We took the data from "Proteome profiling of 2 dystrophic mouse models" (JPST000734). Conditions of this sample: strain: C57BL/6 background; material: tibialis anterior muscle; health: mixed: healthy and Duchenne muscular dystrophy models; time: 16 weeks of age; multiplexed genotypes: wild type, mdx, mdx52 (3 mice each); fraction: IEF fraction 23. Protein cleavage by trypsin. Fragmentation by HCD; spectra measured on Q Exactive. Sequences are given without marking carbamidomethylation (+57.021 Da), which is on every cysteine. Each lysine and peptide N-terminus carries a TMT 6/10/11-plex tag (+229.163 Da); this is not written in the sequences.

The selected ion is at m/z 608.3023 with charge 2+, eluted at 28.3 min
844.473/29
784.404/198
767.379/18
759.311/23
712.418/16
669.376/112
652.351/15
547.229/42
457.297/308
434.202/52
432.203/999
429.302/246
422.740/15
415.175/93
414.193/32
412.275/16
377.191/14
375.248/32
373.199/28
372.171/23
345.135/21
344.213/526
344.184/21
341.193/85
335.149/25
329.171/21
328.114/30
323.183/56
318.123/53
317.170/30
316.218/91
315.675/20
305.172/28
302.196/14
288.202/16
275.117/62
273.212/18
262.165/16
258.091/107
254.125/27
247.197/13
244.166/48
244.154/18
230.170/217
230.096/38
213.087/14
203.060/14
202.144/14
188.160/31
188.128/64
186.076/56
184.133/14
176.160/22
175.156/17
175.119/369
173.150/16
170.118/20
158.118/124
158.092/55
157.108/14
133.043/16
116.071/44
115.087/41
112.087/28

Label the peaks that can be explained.
112.087 immonium R-NH3, 133.043 immonium C(cam), 157.108 y1-H2O, 158.092 y1-NH3, 175.119 y1, 213.087 internal PD, 230.096 internal PC-CO, 230.170 intact tag, 258.091 internal PC, 316.218 a1, 318.123 y2-NH3, 328.114 internal PDD, 335.149 y2, 344.213 b1, 414.193 y3-H2O, 415.175 y3-NH3, 429.302 a2, 432.203 y3, 457.297 b2, 547.229 y4, 652.351 b4-NH3, 669.376 b4, 759.311 y6, 767.379 b5-NH3, 784.404 b5

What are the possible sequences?
NIPDDPCR
Confidence in the match: high, 99%

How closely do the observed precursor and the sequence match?
With a calculated m/z of 608.3031, the error comes to -1.3 ppm.

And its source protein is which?
Zinc finger ZZ-type and EF-hand domain-containing protein 1 (Zzef1, Q5SSH7), residues 1281 to 1288.

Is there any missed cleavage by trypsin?
None were missed.